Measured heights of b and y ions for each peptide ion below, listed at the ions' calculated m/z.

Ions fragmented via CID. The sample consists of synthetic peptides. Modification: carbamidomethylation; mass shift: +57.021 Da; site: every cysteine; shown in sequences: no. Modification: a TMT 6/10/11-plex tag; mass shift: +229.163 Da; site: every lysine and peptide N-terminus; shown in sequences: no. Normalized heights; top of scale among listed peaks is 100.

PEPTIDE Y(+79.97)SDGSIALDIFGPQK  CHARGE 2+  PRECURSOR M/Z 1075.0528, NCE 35
mz[376.28]=38 [y1]
mz[473.20]=13 [b1]
mz[504.33]=4 [y2]
mz[517.30]=2 [y7^2]
mz[560.23]=7 [b2]
mz[573.84]=4 [y8^2]
mz[601.39]=28 [y3]
mz[609.36]=2 [y9^2]
mz[658.41]=54 [y4]
mz[665.90]=2 [y10^2]
mz[675.26]=74 [b3]
mz[709.42]=2 [y11^2]
mz[732.28]=7 [b4]
mz[737.93]=4 [y12^2]
mz[795.44]=4 [y13^2]
mz[805.48]=50 [y5]
mz[819.31]=8 [b5]
mz[838.96]=6 [y14^2]
mz[918.56]=100 [y6]
mz[932.40]=16 [b6]
mz[1003.43]=49 [b7]
mz[1033.59]=86 [y7]
mz[1116.52]=24 [b8]
mz[1146.67]=24 [y8]
mz[1217.71]=32 [y9]
mz[1231.54]=79 [b9]
mz[1330.79]=11 [y10]
mz[1344.63]=25 [b10]
mz[1417.83]=5 [y11]
mz[1474.85]=60 [y12]
mz[1491.70]=35 [b11]
mz[1548.72]=15 [b12]
mz[1589.87]=9 [y13]
mz[1645.77]=5 [b13]
mz[1676.91]=9 [y14]
mz[1773.83]=13 [b14]

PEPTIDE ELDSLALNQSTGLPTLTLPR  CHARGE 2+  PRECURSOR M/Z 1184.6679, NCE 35
mz[359.21]=9 [b1]
mz[385.26]=4 [y3]
mz[472.30]=11 [b2]
mz[486.30]=10 [y4]
mz[587.32]=100 [b3]
mz[599.39]=6 [y5]
mz[674.36]=27 [b4]
mz[700.44]=3 [y6]
mz[787.44]=38 [b5]
mz[797.49]=95 [y7]
mz[858.48]=63 [b6]
mz[910.57]=9 [y8]
mz[949.02]=1 [y18^2]
mz[967.59]=25 [y9]
mz[971.56]=48 [b7]
mz[1005.57]=1 [y19^2]
mz[1068.64]=20 [y10]
mz[1085.60]=24 [b8]
mz[1155.67]=32 [y11]
mz[1213.66]=21 [b9]
mz[1283.73]=25 [y12]
mz[1300.69]=10 [b10]
mz[1397.77]=62 [y13]
mz[1401.74]=9 [b11]
mz[1458.76]=15 [b12]
mz[1510.86]=45 [y14]
mz[1571.85]=70 [b13]
mz[1581.90]=52 [y15]
mz[1694.98]=11 [y16]
mz[1769.95]=5 [b15]
mz[1782.01]=85 [y17]
mz[1883.03]=5 [b16]
mz[1897.04]=12 [y18]
mz[1984.08]=4 [b17]

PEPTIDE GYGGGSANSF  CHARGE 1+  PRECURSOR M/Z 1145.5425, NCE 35
mz[450.26]=19 [b2]
mz[507.28]=15 [b3]
mz[525.23]=1 [y5]
mz[564.30]=16 [b4]
mz[582.25]=1 [y6]
mz[621.32]=20 [b5]
mz[639.27]=2 [y7]
mz[696.29]=2 [y8]
mz[708.35]=44 [b6]
mz[779.39]=44 [b7]
mz[859.36]=7 [y9]
mz[893.43]=100 [b8]
mz[980.46]=69 [b9]

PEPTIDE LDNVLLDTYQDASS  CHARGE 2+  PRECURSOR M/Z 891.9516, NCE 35
mz[343.25]=5 [b1]
mz[379.15]=5 [y4]
mz[458.28]=8 [b2]
mz[507.20]=12 [y5]
mz[572.32]=8 [b3]
mz[670.27]=20 [y6]
mz[671.39]=68 [b4]
mz[771.32]=25 [y7]
mz[784.48]=100 [b5]
mz[897.56]=68 [b6]
mz[999.43]=28 [y9]
mz[1012.59]=68 [b7]
mz[1112.51]=28 [y10]
mz[1113.64]=60 [b8]
mz[1211.58]=3 [y11]
mz[1276.70]=45 [b9]
mz[1404.76]=20 [b10]
mz[1440.65]=3 [y13]
mz[1519.78]=8 [b11]

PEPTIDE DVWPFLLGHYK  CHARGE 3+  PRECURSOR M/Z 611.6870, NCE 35
mz[338.70]=40 [y3^2]
mz[345.20]=5 [b1]
mz[367.21]=16 [y4^2]
mz[376.28]=43 [y1]
mz[423.76]=21 [y5^2]
mz[444.27]=8 [b2]
mz[480.30]=11 [y6^2]
mz[539.34]=100 [y2]
mz[630.34]=34 [b3]
mz[647.86]=28 [b9^2]
mz[676.40]=29 [y3]
mz[695.40]=5 [y9^2]
mz[729.39]=17 [b10^2]
mz[733.42]=65 [y4]
mz[744.93]=4 [y10^2]
mz[846.50]=23 [y5]
mz[874.47]=41 [b5]
mz[959.59]=5 [y6]
mz[987.55]=30 [b6]
mz[1100.63]=17 [b7]
mz[1106.66]=1 [y7]
mz[1157.66]=27 [b8]
mz[1203.71]=1 [y8]

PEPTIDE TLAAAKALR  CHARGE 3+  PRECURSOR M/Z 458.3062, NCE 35
mz[175.12]=38 [y1]
mz[288.20]=4 [y2]
mz[331.22]=8 [b1]
mz[359.24]=5 [y3]
mz[394.27]=5 [y5^2]
mz[429.79]=12 [y6^2]
mz[444.30]=21 [b2]
mz[465.31]=4 [y7^2]
mz[507.84]=72 [b6^2]
mz[515.34]=15 [b3]
mz[521.85]=20 [y8^2]
mz[543.36]=100 [b7^2]
mz[586.38]=44 [b4]
mz[599.90]=97 [b8^2]
mz[657.41]=3 [b5]
mz[716.50]=1 [y4]
mz[858.57]=1 [y6]
mz[929.61]=2 [y7]
mz[1042.69]=2 [y8]